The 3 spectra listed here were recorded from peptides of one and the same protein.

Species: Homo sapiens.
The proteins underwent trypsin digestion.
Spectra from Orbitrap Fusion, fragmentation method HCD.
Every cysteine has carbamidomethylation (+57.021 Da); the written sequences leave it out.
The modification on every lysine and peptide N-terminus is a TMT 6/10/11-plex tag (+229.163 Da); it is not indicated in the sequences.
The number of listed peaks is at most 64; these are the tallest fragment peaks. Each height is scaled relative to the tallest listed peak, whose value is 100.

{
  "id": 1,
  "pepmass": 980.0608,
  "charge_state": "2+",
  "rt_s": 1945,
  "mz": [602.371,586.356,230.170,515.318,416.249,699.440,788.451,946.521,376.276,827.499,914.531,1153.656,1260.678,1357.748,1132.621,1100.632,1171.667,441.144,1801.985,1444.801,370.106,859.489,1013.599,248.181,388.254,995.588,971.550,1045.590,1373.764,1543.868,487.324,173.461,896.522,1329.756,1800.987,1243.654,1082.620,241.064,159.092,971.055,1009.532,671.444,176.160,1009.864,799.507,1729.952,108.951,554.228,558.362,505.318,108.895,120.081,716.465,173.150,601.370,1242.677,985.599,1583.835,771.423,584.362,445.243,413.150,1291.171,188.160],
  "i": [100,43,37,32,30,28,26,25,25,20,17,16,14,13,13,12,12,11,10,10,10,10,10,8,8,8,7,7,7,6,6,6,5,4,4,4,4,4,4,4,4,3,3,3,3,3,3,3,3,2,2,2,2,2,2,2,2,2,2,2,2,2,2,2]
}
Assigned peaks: 602.371 -> y3+; 586.356 -> b3+; 230.170 -> tag ion; 515.318 -> b2+; 416.249 -> b1+; 699.440 -> b4+; 788.451 -> y4+; 946.521 -> y6+; 376.276 -> y1+; 827.499 -> b5+; 914.531 -> b6+; 1153.656 -> b9-H2O+; 1260.678 -> y9+; 1357.748 -> b10+; 1132.621 -> y8+; 1100.632 -> b8+; 1171.667 -> b9+; 1444.801 -> y11+; 859.489 -> y5+; 1013.599 -> b7+; 388.254 -> a1+; 995.588 -> b7-H2O+; 971.550 -> precursor-NH3++; 1045.590 -> y7+; 1373.764 -> y10+; 1543.868 -> y12+; 487.324 -> a2+; 896.522 -> b6-H2O+; 1329.756 -> a10+; 1243.654 -> y9-NH3+; 1082.620 -> b8-H2O+; 159.092 -> W immonium; 971.055 -> precursor-H2O++; 671.444 -> a4+; 799.507 -> a5+; 558.362 -> a3+; 505.318 -> y2+; 1242.677 -> y9-H2O+; 985.599 -> a7+; 1583.835 -> b12+; 771.423 -> y4-NH3+; 584.362 -> y3-H2O+
Possible identities:
1) WVAIQSVSAWPEK [almost certain, 99%]

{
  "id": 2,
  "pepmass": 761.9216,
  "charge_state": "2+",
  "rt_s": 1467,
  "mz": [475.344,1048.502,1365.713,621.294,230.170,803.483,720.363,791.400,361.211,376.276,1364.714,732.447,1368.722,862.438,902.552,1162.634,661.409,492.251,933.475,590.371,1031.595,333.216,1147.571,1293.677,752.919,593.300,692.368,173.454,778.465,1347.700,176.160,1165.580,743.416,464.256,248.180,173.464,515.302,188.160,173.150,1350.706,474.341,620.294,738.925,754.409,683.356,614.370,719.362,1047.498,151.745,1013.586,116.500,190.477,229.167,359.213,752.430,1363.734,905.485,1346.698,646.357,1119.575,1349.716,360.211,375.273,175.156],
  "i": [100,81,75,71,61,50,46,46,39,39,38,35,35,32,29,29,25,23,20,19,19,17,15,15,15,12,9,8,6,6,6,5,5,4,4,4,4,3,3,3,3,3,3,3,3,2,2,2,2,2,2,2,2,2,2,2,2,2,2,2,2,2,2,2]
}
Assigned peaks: 475.344 -> y2+; 1048.502 -> b8+; 621.294 -> b3+; 230.170 -> tag ion; 803.483 -> y6+; 720.363 -> b4+; 791.400 -> b5+; 361.211 -> b1+; 376.276 -> y1+; 732.447 -> y5+; 862.438 -> b6+; 902.552 -> y7+; 1162.634 -> y9+; 661.409 -> y4+; 492.251 -> b2+; 933.475 -> b7+; 590.371 -> y3+; 1031.595 -> y8+; 333.216 -> a1+; 1147.571 -> b9+; 752.919 -> precursor-H2O++; 593.300 -> a3+; 692.368 -> a4+; 464.256 -> a2+; 1013.586 -> y8-H2O+; 905.485 -> a7+; 1119.575 -> a9+
Possible identities:
1) MMEVAAADVK [almost certain, 99%]

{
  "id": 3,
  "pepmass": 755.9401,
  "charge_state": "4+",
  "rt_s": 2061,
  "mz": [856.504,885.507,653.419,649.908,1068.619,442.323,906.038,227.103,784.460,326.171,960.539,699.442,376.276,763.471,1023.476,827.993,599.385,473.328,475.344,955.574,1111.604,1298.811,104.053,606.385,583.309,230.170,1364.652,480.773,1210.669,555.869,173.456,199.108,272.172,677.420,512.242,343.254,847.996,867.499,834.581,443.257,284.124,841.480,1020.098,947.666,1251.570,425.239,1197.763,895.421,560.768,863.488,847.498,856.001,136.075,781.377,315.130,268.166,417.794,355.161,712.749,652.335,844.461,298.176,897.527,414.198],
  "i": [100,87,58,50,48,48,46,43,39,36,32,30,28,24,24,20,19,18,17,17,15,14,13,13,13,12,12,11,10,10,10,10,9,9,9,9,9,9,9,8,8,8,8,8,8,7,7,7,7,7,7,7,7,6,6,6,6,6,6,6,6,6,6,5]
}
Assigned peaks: 856.504 -> y11++; 885.507 -> b6+; 653.419 -> b4+; 649.908 -> y7++; 1068.619 -> y15++; 442.323 -> b2+; 906.038 -> y12++; 227.103 -> int. PE; 784.460 -> b5+; 326.171 -> int. PEV; 699.442 -> y8++; 376.276 -> y1+; 763.471 -> y9++; 827.993 -> y10++; 599.385 -> y6++; 955.574 -> y13++; 1111.604 -> b8+; 1298.811 -> y7+; 104.053 -> M immonium; 230.170 -> tag ion; 1210.669 -> b9+; 555.869 -> y5++; 199.108 -> int. TP; 343.254 -> b1+; 847.996 -> y11-NH3++; 867.499 -> b6-H2O+; 834.581 -> y3+; 1020.098 -> y14++; 947.666 -> y4+; 425.239 -> int. PEVV; 1197.763 -> y6+; 847.498 -> y11-H2O++; 136.075 -> Y immonium; 315.130 -> int. GEQ; 417.794 -> y3++; 712.749 -> y15+++; 897.527 -> y12-NH3++; 414.198 -> int. VGEQ
Possible identities:
1) LVPNMTPEVVGEQVTSYLTKK [almost certain, 99%]
Likely co-fragmented peptide: VYCENQPMLPIGLSDIPGEAMVK, 4+, precursor 755.65. Ions: 475.344 -> y2+; 606.385 -> y3+; 652.335 -> b3+; 677.420 -> y4+; 781.377 -> b4+; 863.488 -> y6+; 895.421 -> b5+; 960.539 -> y7+; 1023.476 -> b6+; 1251.570 -> b8+; 1364.652 -> b9+

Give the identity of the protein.
Cytosolic non-specific dipeptidase (CNDP2, Q96KP4).

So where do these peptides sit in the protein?
WVAIQSVSAWPEK (25-37), MMEVAAADVK (44-53), LVPNMTPEVVGEQVTSYLTKK (344-364).

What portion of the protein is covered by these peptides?
Of the 475 residues in the protein, the peptides cover 44, or 9%.